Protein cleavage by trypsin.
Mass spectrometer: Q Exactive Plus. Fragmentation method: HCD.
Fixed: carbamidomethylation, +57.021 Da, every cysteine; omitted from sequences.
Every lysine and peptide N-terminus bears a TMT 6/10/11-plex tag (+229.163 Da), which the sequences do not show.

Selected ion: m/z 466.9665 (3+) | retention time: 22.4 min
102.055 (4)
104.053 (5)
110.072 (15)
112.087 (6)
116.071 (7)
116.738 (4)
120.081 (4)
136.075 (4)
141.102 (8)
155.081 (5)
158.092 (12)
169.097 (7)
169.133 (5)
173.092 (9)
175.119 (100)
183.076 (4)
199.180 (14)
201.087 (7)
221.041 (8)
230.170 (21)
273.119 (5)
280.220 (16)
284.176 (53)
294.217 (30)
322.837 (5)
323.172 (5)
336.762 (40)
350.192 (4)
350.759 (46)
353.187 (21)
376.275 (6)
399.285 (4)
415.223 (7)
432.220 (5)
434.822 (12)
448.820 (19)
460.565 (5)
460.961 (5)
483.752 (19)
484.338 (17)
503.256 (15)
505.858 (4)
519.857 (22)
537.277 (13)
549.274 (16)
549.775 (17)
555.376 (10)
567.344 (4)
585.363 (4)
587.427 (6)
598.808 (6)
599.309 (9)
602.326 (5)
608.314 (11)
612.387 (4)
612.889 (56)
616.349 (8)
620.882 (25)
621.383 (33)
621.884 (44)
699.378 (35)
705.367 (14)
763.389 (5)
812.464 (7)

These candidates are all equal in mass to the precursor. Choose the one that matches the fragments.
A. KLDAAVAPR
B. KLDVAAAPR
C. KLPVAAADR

Option C: KLPVAAADR. b and y ions matched to peaks: 8 for A, 8 for B and 16 for C.

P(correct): 99%
Annotation: y1+ 175.119, b8++ 612.889, b2++ 350.759, y7+ 699.378, b1++ 294.217, b6++ 519.857, cleaved tag 230.170, b4++ 448.820, b5++ 484.338, y5+ 503.256, y1-NH3+ 158.092, b7++ 555.376, y8+ 812.464, immonium R-NH3 112.087, b1+ 587.427, y6+ 602.326, parent-H2O+++ 460.961, y2-NH3+ 273.119, y4+ 432.220, b3++ 399.285, y7++ 350.192